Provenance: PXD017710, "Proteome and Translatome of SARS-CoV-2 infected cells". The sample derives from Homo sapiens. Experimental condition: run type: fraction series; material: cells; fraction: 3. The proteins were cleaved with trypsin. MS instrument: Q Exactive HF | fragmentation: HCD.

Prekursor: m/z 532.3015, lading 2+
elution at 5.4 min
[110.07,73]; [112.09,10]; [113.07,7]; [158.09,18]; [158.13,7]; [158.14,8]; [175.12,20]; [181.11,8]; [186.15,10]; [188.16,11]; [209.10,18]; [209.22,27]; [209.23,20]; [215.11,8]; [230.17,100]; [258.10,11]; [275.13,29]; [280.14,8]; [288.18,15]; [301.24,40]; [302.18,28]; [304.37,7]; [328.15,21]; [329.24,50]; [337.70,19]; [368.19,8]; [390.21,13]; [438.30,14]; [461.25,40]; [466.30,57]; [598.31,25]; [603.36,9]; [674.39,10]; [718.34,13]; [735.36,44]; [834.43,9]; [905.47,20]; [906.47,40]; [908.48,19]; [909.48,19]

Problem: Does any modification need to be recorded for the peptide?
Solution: Yes; a TMT 6/10/11-plex tag on the N-terminus.

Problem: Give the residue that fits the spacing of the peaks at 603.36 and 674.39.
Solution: The spacing of 71.03 matches alanine (A), whose residue mass is 71.04.

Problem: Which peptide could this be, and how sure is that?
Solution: {"(tmt)-VHHAASGR": "99%"}

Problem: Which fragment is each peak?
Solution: 230.17 (tag ion) | 110.07 (immonium H) | 466.30 (b2) | 329.24 (b1) | 735.36 (y7) | 301.24 (a1) | 461.25 (y5) | 275.13 (int HH) | 598.31 (y6) | 175.12 (y1) | 337.70 (b4++) | 158.09 (y1-NH3) | 209.10 (int HA) | 438.30 (a2) | 718.34 (y7-NH3) | 390.21 (y4) | 674.39 (b4) | 112.09 (immonium R-NH3) | 603.36 (b3) | 280.14 (int HAA) | 368.19 (y7++) | 215.11 (y2-NH3) | 181.11 (int HA-CO)